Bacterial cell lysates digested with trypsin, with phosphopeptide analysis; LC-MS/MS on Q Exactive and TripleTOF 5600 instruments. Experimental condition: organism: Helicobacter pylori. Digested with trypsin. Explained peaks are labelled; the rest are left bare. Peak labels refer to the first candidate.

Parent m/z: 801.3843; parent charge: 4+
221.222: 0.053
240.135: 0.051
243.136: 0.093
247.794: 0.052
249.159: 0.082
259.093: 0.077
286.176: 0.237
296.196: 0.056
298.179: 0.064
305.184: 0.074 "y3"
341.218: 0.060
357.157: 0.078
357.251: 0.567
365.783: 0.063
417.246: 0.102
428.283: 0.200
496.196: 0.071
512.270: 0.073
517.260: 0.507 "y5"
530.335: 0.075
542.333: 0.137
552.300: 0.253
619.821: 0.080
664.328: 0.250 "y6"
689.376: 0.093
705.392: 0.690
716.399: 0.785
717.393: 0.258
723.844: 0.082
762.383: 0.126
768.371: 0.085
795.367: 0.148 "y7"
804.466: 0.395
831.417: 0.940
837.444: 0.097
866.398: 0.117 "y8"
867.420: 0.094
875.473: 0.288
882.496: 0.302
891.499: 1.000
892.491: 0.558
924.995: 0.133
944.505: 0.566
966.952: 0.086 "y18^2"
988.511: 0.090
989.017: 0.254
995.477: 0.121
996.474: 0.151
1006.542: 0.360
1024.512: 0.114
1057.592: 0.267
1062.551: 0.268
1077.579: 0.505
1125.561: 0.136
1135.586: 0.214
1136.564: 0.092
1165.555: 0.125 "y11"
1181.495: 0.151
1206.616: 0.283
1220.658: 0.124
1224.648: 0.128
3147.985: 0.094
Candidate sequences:
- TLLNPDDVMDGVASMIHEVGIEAMFPDGTK 0.60
Observed mass: 3201.508 Da